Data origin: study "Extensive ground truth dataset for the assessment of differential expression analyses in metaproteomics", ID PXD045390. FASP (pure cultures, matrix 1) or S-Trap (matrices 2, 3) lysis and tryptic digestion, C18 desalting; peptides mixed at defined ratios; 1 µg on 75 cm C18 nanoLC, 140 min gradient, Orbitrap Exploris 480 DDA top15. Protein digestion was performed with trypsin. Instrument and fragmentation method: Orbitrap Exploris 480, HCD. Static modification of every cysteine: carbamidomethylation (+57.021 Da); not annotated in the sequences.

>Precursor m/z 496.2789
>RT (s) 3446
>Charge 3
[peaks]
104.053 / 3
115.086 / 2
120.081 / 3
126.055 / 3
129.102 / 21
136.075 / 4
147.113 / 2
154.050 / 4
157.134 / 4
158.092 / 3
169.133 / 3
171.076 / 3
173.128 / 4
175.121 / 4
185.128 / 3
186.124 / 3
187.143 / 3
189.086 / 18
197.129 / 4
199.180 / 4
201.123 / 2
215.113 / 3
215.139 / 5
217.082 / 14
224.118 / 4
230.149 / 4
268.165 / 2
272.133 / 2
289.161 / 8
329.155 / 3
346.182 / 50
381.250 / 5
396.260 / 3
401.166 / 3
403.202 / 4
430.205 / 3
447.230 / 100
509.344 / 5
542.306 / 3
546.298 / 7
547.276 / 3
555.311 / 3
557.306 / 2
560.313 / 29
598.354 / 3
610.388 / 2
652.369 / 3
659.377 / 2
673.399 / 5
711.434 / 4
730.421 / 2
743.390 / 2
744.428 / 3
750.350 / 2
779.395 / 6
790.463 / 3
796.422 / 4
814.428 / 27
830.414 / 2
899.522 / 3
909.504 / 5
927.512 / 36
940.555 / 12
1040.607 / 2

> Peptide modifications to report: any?
Nope.

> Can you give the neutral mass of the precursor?
Evaluating 3 × (m/z − 1.00728) gives 1485.815 Da.

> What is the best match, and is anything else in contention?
{"SETTKPVALITGGGR": "very high, 99%"}

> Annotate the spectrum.
157.134: int(AL-CO), 158.092: y1-NH3, 169.133: int(PV-CO), 175.121: y1, 185.128: int(AL), 187.143: int(IT-CO), 189.086: a2, 197.129: int(PV), 215.113: y2-NH3, 215.139: int(IT), 217.082: b2, 224.118: y5^2, 230.149: int(TK), 268.165: int(PVA), 272.133: y3-NH3, 289.161: y3, 329.155: y4-NH3, 346.182: y4, 381.250: int(PVAL), 396.260: int(KPVA), 401.166: b4-H2O, 430.205: y5-NH3, 447.230: y5, 542.306: y6-H2O, 547.276: b5, 560.313: y6, 673.399: y7, 743.390: b7, 744.428: y8, 796.422: b8-H2O, 814.428: b8, 899.522: a9, 909.504: b9-H2O, 927.512: b9, 940.555: y10, 1040.607: b10
Another precursor seems to contribute: KASAAQMAAIGSGLGR (3+, m/z 496.93): 546.298: y6, 557.306: b6, 659.377: y7, 730.421: y8, 830.414: b9